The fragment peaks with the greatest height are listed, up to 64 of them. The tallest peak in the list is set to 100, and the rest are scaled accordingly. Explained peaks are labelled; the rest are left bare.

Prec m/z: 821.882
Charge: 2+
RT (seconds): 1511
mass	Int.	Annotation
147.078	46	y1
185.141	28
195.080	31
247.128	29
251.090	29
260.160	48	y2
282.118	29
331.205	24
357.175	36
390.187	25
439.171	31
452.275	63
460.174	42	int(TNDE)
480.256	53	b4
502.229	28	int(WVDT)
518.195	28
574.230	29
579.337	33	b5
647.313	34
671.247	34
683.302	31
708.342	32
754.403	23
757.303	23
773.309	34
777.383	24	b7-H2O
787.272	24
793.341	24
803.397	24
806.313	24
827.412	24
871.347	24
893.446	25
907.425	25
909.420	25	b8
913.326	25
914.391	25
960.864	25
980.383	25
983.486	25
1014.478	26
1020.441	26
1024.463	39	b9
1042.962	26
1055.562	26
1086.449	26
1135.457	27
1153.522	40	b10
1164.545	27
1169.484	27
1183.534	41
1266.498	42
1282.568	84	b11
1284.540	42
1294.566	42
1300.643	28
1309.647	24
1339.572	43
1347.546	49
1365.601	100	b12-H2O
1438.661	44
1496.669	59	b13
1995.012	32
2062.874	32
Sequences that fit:
* VPPWVDTNDEETIQ (99%)
Monoisotopic mass: 1641.7522 Da; Intensity explained: 29%; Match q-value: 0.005; From protein: Synapse-associated protein 1 (SYAP1, Q96A49); Protein positions: 124-137; Species: Homo sapiens

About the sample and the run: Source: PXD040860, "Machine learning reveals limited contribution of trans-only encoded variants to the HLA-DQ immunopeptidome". Source organism: Homo sapiens. Sample details: run type: fraction series; strain: IHW09093; material: HLA-homozygous B lymphoblastoid cells; medium: RPMI with 15% fetal bovine serum and sodium pyruvate; extract: HLA-DQ-bound peptides (SPVL3 antibody affinity eluate); fraction: RP-HPLC fraction 22. The peptides went into the measurement without being digested by a protease. Data were collected on TripleTOF 5600.